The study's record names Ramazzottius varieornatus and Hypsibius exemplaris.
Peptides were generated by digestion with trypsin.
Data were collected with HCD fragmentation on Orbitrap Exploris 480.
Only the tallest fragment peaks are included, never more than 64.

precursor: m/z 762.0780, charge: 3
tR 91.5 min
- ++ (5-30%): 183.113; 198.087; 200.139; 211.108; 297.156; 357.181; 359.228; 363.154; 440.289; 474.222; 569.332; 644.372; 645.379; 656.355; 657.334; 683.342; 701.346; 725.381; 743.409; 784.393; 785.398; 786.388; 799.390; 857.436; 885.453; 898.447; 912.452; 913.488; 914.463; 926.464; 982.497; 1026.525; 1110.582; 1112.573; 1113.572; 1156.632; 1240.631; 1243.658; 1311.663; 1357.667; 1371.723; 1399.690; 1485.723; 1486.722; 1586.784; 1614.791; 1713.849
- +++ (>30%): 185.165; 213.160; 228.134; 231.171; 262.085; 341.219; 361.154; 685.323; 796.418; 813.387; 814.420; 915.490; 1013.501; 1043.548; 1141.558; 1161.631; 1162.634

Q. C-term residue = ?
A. It is leucine or isoleucine (L/I).

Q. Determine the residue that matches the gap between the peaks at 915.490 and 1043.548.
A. The gap equals 128.058 and corresponds to glutamine (Q), which has a residue mass of 128.059.

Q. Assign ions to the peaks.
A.
* 341.219 = b3
* 231.171 = y2
* 185.165 = a2
* 228.134 = internal VQ
* 915.490 = y8
* 1043.548 = y9
* 213.160 = b2
* 796.418 = b8-H2O
* 1243.658 = y11
* 200.139 = internal VQ-CO
* 440.289 = b4
* 914.463 = y17-NH3^2+
* 569.332 = b5
* 725.381 = b7-H2O
* 1026.525 = y9-NH3
* 1156.632 = y10
* 1371.723 = y12
* 656.355 = b6
* 1110.582 = b11-H2O
* 359.228 = y3

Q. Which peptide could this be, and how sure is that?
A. IVQVESSAVQSLQGDREVQVL
Assignment confidence: 99%
Lower-ranked matches: none

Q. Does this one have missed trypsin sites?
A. Yes; the enzyme missed 1, after R16.